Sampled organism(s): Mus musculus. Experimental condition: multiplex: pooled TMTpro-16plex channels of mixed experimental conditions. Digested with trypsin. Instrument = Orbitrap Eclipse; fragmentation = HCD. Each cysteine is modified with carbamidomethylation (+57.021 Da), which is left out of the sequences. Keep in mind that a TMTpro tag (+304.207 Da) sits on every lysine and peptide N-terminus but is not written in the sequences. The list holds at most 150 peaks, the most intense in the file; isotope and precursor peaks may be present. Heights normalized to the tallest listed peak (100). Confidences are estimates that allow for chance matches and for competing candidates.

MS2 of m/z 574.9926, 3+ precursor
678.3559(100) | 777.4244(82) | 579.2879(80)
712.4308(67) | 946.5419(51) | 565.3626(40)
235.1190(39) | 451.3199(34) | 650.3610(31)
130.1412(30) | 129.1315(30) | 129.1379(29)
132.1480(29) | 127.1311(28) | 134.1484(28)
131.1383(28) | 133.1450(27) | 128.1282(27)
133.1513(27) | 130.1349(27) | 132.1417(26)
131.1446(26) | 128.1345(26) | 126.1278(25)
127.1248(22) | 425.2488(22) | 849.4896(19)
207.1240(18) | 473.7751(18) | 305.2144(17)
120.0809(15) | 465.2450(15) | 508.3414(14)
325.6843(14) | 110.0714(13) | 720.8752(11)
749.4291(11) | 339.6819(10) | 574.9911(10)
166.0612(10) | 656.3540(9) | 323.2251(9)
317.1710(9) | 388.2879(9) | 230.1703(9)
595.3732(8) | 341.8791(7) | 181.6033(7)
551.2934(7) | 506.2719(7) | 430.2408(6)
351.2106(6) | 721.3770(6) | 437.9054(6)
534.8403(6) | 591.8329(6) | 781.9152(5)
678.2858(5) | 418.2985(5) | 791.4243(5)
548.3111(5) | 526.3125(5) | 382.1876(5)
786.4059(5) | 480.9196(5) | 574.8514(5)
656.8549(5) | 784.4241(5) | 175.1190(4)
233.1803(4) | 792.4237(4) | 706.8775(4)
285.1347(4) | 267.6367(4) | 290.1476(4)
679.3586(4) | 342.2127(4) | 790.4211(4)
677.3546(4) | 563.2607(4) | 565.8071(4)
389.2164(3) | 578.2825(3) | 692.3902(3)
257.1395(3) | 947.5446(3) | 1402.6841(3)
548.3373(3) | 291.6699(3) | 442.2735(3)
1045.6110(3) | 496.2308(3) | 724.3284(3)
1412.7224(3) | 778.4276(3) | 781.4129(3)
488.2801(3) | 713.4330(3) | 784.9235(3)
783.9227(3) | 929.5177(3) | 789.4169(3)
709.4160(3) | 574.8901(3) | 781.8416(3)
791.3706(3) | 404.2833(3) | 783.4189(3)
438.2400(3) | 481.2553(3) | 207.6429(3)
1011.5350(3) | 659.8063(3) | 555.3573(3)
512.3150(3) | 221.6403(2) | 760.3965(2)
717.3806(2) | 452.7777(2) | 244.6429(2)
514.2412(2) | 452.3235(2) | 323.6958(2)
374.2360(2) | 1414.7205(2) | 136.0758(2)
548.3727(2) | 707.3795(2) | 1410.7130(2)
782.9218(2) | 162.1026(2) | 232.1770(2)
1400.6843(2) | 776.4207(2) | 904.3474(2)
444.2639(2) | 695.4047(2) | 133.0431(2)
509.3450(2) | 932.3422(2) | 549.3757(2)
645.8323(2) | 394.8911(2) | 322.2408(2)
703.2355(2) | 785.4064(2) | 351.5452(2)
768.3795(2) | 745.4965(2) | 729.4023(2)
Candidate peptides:
1. CNVVPHFNK - 99%
Chemical formula: C65[13C]14H125N17[15N]4O19S; Bond coverage: 8 of 8; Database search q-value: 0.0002; Source protein: NEDD8-activating enzyme E1 catalytic subunit (Uba3, Q8C878); Neutral mass: 1721.956 Da; Residues whose order the peaks leave open: none
Peak labels:
- 678.3559: b3
- 777.4244: b4
- 579.2879: b2
- 712.4308: y3
- 946.5419: y5
- 565.3626: y2
- 235.1190: int(PH)
- 451.3199: y1
- 650.3610: a3
- 130.1412: tag reporter
- 129.1315: tag reporter
- 129.1379: tag reporter
- 132.1480: tag reporter
- 127.1311: tag reporter
- 134.1484: tag reporter
- 131.1383: tag reporter
- 133.1450: tag reporter
- 128.1282: tag reporter
- 133.1513: tag reporter
- 130.1349: tag reporter
- 132.1417: tag reporter
- 131.1446: tag reporter
- 128.1345: tag reporter
- 126.1278: tag reporter
- 127.1248: tag reporter
- 425.2488: y4++
- 849.4896: y4
- 207.1240: int(PH-CO)
- 473.7751: y5++
- 305.2144: tag ion
- 120.0809: imm(F)
- 465.2450: b1
- 110.0714: imm(H)
- 749.4291: a4
- 574.9911: precursor+++
- 551.2934: a2
- 506.2719: b6++
- 382.1876: int(PHF)
- 285.1347: int(HF)
- 679.3586: b3 isotope
- 257.1395: int(HF-CO)
- 947.5446: y5 isotope
- 548.3373: y2-NH3
- 1045.6110: y6
- 496.2308: int(PHFN)
- 778.4276: b4 isotope
- 713.4330: y3 isotope
- 929.5177: y5-NH3
- 481.2553: int(VPHF)
- 1011.5350: b6
- 760.3965: b4-NH3
- 452.3235: y1 isotope
- 695.4047: y3-NH3
- 133.0431: imm(C(cam))